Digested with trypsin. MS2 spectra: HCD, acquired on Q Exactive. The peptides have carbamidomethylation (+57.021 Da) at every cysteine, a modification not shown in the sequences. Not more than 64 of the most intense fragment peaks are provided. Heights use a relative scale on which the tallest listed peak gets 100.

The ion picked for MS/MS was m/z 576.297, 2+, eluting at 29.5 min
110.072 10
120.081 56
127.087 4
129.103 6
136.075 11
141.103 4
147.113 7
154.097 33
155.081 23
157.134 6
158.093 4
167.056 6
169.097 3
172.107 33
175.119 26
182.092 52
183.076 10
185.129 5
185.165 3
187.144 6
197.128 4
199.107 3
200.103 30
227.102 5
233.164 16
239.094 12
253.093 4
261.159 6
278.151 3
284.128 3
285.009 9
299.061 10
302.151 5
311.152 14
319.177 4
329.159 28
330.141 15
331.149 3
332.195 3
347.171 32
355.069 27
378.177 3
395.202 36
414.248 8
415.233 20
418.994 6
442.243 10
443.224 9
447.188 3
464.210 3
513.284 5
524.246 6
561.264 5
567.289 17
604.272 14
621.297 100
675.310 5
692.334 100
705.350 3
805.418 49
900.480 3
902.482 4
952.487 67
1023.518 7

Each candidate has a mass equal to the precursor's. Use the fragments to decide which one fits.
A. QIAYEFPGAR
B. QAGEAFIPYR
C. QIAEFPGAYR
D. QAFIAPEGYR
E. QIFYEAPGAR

D = QAFIAPEGYR. How many b and y ions does each candidate match? 2 for A, 5 for B, 2 for C, 11 for D and 2 for E.

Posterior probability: 0.99
Peaks accounted for:
- 175.12: y1
- 395.20: y3
- 524.25: y4
- 621.30: y5
- 311.15: y5++
- 692.33: y6
- 805.42: y7
- 952.49: y8
- 1023.52: y9
- 200.10: b2
- 347.17: b3
- 158.09: y1-NH3
- 378.18: y3-NH3
- 604.27: y5-NH3
- 302.15: y5-H2O++
- 675.31: y6-NH3
- 182.09: b2-H2O
- 183.08: b2-NH3
- 329.16: b3-H2O
- 330.14: b3-NH3
- 442.24: b4-H2O
- 443.22: b4-NH3
- 513.28: b5-H2O
- 172.11: a2
- 319.18: a3
- 567.29: p-H2O++
- 141.10: int AP-CO
- 157.13: int IA-CO
- 169.10: int AP
- 185.13: int IA
- 199.11: int PE-CO
- 227.10: int PE
- 233.16: int FI-CO
- 261.16: int FI
- 332.20: int AFI
- 447.19: int PEGY
- 120.08: imm. F
- 136.08: imm. Y